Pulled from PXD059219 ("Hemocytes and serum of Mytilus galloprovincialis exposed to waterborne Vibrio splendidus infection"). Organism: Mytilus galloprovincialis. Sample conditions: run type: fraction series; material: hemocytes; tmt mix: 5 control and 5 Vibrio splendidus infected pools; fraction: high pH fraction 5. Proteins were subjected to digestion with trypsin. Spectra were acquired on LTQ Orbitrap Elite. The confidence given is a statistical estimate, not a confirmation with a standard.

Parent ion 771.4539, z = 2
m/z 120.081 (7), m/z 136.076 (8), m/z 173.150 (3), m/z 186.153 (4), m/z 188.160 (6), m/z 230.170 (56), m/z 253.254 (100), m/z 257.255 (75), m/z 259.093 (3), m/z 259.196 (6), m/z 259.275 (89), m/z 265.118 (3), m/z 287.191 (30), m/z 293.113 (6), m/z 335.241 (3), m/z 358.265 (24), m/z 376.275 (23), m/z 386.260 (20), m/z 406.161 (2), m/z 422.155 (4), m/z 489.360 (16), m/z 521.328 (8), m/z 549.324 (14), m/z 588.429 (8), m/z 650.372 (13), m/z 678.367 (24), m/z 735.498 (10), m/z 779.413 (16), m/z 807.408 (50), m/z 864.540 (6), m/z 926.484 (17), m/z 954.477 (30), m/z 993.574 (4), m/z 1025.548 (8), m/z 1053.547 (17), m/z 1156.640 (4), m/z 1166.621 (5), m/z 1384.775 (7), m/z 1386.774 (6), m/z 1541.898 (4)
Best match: (tmt)-GVYEEFVLK(tmt)
Match confidence: 99%
Modified residues: a TMT 6/10/11-plex tag on the N-terminus and a TMT 6/10/11-plex tag on K9
Elemental formula: C68[13C]8H118N12[15N]2O19
Monoisotopic mass: 1540.8907 Da
Precursor error: +1.7 ppm
Share of listed intensity explained: 60%
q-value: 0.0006
Organism: Mytilus galloprovincialis
Fragment ions:
376.28  y_1
489.36  y_2
588.43  y_3
735.50  y_4
864.54  y_5
993.57  y_6
1156.64  y_7
287.19  b_1
386.26  b_2
549.32  b_3
678.37  b_4
807.41  b_5
954.48  b_6
1053.55  b_7
1166.62  b_8
259.20  a_1
358.27  a_2
521.33  a_3
650.37  a_4
779.41  a_5
926.48  a_6
1025.55  a_7
1541.90  p
259.09  internal EE
265.12  internal YE-CO
293.11  internal YE
406.16  internal EEF
422.16  internal YEE
120.08  imm. F
136.08  imm. Y
230.17  cleaved tag